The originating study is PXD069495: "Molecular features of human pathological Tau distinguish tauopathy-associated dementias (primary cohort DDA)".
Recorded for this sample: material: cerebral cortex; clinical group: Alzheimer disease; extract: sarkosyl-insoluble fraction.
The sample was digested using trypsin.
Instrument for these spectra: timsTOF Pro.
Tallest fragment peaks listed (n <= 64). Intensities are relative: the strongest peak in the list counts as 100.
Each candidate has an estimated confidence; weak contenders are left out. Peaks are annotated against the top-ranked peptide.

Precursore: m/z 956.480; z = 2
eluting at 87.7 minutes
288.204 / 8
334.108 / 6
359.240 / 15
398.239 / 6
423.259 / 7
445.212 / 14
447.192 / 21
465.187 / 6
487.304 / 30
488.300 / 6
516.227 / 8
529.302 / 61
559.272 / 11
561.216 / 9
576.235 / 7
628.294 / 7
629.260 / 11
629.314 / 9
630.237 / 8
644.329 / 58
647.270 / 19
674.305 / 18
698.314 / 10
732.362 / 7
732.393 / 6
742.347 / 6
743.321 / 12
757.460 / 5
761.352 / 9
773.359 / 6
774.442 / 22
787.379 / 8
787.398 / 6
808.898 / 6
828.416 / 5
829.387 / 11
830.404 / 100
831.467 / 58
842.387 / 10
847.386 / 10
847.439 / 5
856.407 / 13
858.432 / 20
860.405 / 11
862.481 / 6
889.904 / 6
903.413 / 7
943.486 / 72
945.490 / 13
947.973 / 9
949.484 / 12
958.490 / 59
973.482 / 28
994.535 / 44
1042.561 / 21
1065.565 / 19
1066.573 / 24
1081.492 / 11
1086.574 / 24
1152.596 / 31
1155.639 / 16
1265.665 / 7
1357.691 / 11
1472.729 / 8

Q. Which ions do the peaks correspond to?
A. {"y2 +LR": 288.204, "y3 +A": 359.240, "y4 +Q": 487.304, "y7 +SSI": 774.442, "y8 +G": 831.467, "y9 +Y": 994.535, "y10 +A": 1065.565, "y11 +S": 1152.596, "y12 +L": 1265.665, "b4": 445.212, "b6 +SD": 647.270, "b8 +LS": 847.386, "b10 +AY": 1081.492, "y16-H2O 2+": 847.439, "b6-H2O": 629.260, "b7-H2O": 742.347, "b8-H2O": 829.387, "precursor-NH3 2+": 947.973, "internal-MSD": 334.108, "internal-LMSD": 447.192, "y10 isotope": 1066.573}

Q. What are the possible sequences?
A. EALMSDLSAYGSSIQALR [secure, 99%]

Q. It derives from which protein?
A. Spectrin alpha chain, non-erythrocytic 1 (SPTAN1, Q13813), residues 933 to 950.